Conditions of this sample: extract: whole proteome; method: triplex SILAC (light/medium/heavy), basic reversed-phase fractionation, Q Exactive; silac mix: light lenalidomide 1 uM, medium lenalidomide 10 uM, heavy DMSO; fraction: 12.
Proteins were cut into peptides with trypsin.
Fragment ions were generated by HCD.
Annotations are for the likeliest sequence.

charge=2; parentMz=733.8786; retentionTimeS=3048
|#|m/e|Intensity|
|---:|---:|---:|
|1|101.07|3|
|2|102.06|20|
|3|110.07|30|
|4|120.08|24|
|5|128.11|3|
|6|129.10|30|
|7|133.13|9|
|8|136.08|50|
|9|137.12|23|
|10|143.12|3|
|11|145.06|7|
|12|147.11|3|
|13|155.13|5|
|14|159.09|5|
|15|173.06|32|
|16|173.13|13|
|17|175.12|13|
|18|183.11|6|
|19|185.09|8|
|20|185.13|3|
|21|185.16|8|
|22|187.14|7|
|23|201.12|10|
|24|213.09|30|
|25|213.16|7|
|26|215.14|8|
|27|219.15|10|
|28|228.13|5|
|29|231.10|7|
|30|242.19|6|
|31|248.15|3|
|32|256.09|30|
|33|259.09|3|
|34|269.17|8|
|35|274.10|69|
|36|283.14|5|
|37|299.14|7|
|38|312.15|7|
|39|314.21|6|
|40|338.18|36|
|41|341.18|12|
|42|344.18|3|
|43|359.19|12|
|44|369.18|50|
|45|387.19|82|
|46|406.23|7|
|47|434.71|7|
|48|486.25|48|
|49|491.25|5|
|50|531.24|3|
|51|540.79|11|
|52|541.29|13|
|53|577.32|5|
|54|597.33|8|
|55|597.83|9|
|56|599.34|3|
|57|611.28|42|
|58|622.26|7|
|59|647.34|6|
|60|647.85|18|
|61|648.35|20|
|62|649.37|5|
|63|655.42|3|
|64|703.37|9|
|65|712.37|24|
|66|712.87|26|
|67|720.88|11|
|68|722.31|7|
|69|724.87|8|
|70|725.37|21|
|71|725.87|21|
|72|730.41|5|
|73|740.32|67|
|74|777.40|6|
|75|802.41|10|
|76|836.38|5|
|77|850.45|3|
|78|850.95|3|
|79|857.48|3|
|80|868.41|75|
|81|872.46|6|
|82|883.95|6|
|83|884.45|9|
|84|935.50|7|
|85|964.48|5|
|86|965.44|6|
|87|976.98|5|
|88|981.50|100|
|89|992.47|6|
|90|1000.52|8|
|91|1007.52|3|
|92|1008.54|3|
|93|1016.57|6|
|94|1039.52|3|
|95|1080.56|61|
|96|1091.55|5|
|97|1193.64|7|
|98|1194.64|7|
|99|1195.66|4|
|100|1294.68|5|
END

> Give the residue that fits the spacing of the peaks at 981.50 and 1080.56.
Between the peaks lies a gap of 99.06, matching valine (V), for which the residue mass is 99.07.

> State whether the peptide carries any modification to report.
Yes. On the peptide: carbamylation on the N-terminus.

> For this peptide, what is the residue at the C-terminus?
Arginine [R].

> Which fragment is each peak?
175.12: y1 +R, 338.18: y2 +Y, 611.28: y5 +GSE, 740.32: y6 +E, 868.41: y7 +K, 434.71: y7++, 981.50: y8 +L, 491.25: y8++, 1080.56: y9 +V, 540.79: y9++, 1193.64: y10 +I, 597.33: y10++, 647.85: y11++ +T, 173.06: b1 +(carb)-E, 274.10: b2 +T, 387.19: b3 +I, 486.25: b4 +V, 599.34: b5 +L, 1000.52: b9, 722.31: y6-H2O, 256.09: b2-H2O, 369.18: b3-H2O, 145.06: a1, 359.19: a3, 724.87: precursor-H2O++, 725.37: precursor-NH3++, 185.16: IV-CO internal, 187.14: TI-CO internal, 213.16: IV internal, 215.14: TI internal, 242.19: LK internal, 314.21: TIV internal, 102.06: Imm-E, 136.08: Imm-Y, 541.29: y9++ isotope, 597.83: y10++ isotope, 648.35: y11++ isotope, 725.87: precursor-NH3++ isotope, 1194.64: y10 isotope

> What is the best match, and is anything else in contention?
(carb)-ETIVLKEGSEYR, probability 99%